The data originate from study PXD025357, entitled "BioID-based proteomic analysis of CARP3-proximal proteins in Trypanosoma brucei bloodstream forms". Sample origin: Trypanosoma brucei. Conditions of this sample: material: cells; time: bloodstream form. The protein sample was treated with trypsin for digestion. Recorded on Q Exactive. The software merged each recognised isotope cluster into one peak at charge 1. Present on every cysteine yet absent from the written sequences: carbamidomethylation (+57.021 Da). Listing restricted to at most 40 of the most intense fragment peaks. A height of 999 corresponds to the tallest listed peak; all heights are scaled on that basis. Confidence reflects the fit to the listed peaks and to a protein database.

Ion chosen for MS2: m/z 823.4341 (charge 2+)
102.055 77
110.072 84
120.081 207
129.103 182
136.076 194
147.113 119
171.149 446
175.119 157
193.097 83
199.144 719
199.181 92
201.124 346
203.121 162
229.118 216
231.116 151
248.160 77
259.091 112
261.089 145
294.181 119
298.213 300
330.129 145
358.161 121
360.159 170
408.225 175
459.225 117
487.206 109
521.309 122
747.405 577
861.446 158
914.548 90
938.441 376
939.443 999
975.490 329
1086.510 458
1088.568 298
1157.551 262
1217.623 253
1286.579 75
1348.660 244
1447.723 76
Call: VVVMELNNPELNFK (confidence 0.99)
Modifications: none
Theoretical neutral mass: 1644.8545 Da
Error: -0.5 ppm
Share of listed intensity explained: 56%
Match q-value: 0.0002
From protein: Coatomer subunit alpha (Tb04.5D20.570, Q57UT0)
Position in protein: 573-586
Precursor neutral mass: 1644.854 Da
Assignments: y1 at 147.11, y2 at 294.18, y3 at 408.23, y4 at 521.31, y6 at 747.41, y7 at 861.45, y8 at 975.49, y9 at 1088.57, y10 at 1217.62, y11 at 1348.66, y12 at 1447.72, b2 at 199.14, b3 at 298.21, y1-H2O at 129.10, a2 at 171.15, int. VM-CO at 203.12, int. VM at 231.12, int. ME at 261.09, int. VME at 360.16, int. VVME at 459.23, immonium E at 102.06, immonium F at 120.08